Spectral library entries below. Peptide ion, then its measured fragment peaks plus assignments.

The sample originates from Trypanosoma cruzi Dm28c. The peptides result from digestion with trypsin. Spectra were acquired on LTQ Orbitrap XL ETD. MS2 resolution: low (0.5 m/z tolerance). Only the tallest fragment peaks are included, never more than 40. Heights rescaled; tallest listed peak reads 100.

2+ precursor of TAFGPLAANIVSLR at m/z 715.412
372.19 23
375.24 29 y3
377.25 7 b4
443.27 17
471.27 20
474.30 23 b5 or y4
486.24 11
527.44 48 y10 2+
555.79 18 y11 2+
557.32 12
569.33 12 b6-H2O
587.48 15 y5 or b6
596.49 7
607.93 25
629.57 100 y12 2+
640.38 34 b7-H2O
641.33 9 b7-H2O isotope
658.39 13 b7
663.42 8
667.48 11
670.54 7
671.46 7
672.52 7
679.22 11
680.25 7
683.65 10
684.48 13 y6-NH3
772.48 87 y7
773.47 28 y7 isotope
843.54 52 y8
844.58 14 y8 isotope
889.62 7
930.20 8
956.45 14 b10 or y9
957.52 9
1053.59 35 y10
1054.68 20 y10 isotope
1055.68 14
1110.73 25 y11
1111.72 18 y11 isotope
P(correct): 99%

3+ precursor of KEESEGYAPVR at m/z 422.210
186.17 11 y3 2+
221.51 11
233.06 26
261.14 28
272.13 15
322.80 18
324.82 22
332.19 54
333.17 17
371.27 100 y3
372.24 12 y3 isotope
375.30 14
376.28 23
377.21 19
378.25 23
380.59 11
381.41 12
383.45 14
386.34 15
387.27 13
388.60 11
389.56 31
390.45 16
391.38 11
392.33 14
393.23 16
394.32 21
395.40 16
438.56 12
442.27 51 y4
447.84 54 b8 2+
462.01 14
486.65 64
487.40 31 b9-H2O 2+
519.36 46
532.84 16
583.63 12
603.40 12 b5
660.34 23 b6
823.34 18 b7
P(correct): 99%

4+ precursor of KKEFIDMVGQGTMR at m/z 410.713
247.06 7
279.07 6
301.13 8
306.12 8 y2
307.40 9
316.32 8
323.51 5
325.24 6
347.26 100
348.09 6
357.00 5
360.21 14
362.15 8
364.17 8
365.30 17
366.25 7
374.18 8
375.16 7
380.15 7
381.24 12 b6 2+
383.40 7
430.41 5
431.32 6
441.27 8
446.34 35
447.25 11
464.19 21 y4
479.77 7
488.73 6
496.39 21 b8 2+
524.88 20 b9 2+
527.18 5
533.39 29 b4
556.25 10
557.23 7
573.28 8
588.97 8 b10 2+
614.27 8
631.28 10 y6-H2O
649.40 11 y6
P(correct): 99%

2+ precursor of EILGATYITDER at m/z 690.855
304.13 33 y2
338.17 14 b3-H2O
344.19 13
395.18 25 b4-H2O
419.19 21 y3
466.16 20
484.34 13 b5
504.35 13 y9-H2O 2+
520.23 65 y4
521.29 16 y4 isotope
549.28 19
560.83 37
567.29 23 b6-H2O
569.94 67 y10 2+
587.39 14
620.32 11
633.34 86 y5
634.34 20 y5 isotope
641.20 11
662.31 30
712.36 25
730.35 17 b7-H2O
775.41 20
776.48 12
782.68 77
796.41 100 y6
797.41 29 y6 isotope
819.77 11
820.50 11
843.45 14 b8-H2O
861.45 11 b8
897.43 100 y7
898.43 39 y7 isotope
938.42 32
968.39 21 y8
969.49 11 y8 isotope
1025.44 69 y9
1026.44 29 y9 isotope
1138.47 32 y10
1139.51 12 y10 isotope
P(correct): 99%